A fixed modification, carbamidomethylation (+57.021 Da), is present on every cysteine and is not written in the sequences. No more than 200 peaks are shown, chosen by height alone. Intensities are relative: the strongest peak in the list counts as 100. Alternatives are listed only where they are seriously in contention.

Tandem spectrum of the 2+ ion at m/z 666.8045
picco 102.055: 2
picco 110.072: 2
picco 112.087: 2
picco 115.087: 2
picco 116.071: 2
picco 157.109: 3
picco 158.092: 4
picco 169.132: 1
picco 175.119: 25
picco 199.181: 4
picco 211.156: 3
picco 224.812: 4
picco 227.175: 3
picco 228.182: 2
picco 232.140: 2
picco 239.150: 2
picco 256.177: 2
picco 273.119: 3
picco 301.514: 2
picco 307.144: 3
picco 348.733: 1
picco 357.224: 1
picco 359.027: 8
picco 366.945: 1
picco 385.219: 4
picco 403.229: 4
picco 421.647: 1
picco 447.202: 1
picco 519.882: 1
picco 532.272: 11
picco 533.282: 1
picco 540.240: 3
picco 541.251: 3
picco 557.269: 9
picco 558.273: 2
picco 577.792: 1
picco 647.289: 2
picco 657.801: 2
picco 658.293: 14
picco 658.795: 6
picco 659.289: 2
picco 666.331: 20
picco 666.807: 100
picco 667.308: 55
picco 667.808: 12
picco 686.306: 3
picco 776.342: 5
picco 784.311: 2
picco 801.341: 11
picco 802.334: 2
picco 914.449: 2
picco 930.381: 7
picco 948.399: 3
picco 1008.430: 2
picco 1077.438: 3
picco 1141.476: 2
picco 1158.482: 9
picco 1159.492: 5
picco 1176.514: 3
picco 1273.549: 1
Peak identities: [(175.119, "y(1)"), (403.229, "y(3)"), (532.272, "y(4)"), (776.342, "y(6)"), (948.399, "y(8)"), (1077.438, "y(9)"), (1176.514, "y(10)"), (256.177, "b(2)"), (385.219, "b(3)"), (557.269, "b(5)"), (686.306, "b(6)"), (801.341, "b(7)"), (930.381, "b(8)"), (1158.482, "b(10)"), (157.109, "y(1)-18"), (158.092, "y(1)-17"), (273.119, "y(2)-17"), (239.150, "b(2)-17"), (540.240, "b(5)-17"), (784.311, "b(7)-17"), (1141.476, "b(10)-17"), (228.182, "a(2)"), (357.224, "a(3)"), (657.801, "precursor-18^2+"), (658.293, "precursor-17^2+"), (666.807, "precursor^2+"), (102.055, "imm E"), (112.087, "imm R-17"), (558.273, "b(5) M+1"), (658.795, "precursor-17^2+ M+1"), (667.308, "precursor^2+ M+1"), (667.808, "precursor^2+ M+2"), (1159.492, "b(10) M+1")]
ID: RVEGDEDELDR (0.99)
Elemental formula: C52H85N17O24
Mass error: -0.7 ppm
Source protein: S-adenosylmethionine synthase (sam1, Q05H72)
Protein's organism: Streptomyces peucetius
Measured neutral mass: 1331.594 Da

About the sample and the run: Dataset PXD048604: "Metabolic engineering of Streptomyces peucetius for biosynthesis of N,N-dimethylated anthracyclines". The sample originates from Streptomyces peucetius subsp. caesius. Proteins were proteolysed with trypsin. MS instrument: Q Exactive HF | fragmentation: HCD.